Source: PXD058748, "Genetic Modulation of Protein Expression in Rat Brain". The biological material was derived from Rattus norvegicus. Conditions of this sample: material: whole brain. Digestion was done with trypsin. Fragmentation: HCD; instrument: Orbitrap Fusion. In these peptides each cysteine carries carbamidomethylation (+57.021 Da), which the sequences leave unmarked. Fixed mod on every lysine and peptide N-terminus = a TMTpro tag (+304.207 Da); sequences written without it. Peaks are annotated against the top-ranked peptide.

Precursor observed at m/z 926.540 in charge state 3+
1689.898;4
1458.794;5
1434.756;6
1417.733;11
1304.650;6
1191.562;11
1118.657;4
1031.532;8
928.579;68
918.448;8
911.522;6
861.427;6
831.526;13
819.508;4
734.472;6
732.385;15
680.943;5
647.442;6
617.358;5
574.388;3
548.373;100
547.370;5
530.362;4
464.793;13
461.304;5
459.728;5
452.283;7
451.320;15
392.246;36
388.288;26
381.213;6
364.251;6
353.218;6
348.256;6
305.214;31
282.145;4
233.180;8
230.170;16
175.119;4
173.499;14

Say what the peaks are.
451.32 = y1 | 548.37 = y2 | 647.44 = y3 | 734.47 = y4 | 831.53 = y5 | 928.58 = y6 | 464.79 = y6^2 | 680.94 = y7^2 | 392.25 = b1 | 617.36 = b3 | 732.39 = b4 | 861.43 = b5 | 918.45 = b6 | 1031.53 = b7 | 1191.56 = b8 | 1304.65 = b9 | 1417.73 = b10 | 530.36 = y2-18 | 364.25 = a1 | 461.30 = a2 | 282.15 = int(PPS) | 381.21 = int(PPSV) | 819.51 = int(CLLK) | 305.21 = tag ion

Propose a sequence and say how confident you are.
SPQDEGLCLLKPPSVPK
Estimated confidence: 0.99

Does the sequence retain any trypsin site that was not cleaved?
There are none.

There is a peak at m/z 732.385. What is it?
m/z 732.385 is identified as b4, representing the first 4 residues (SPQD), charge 1+.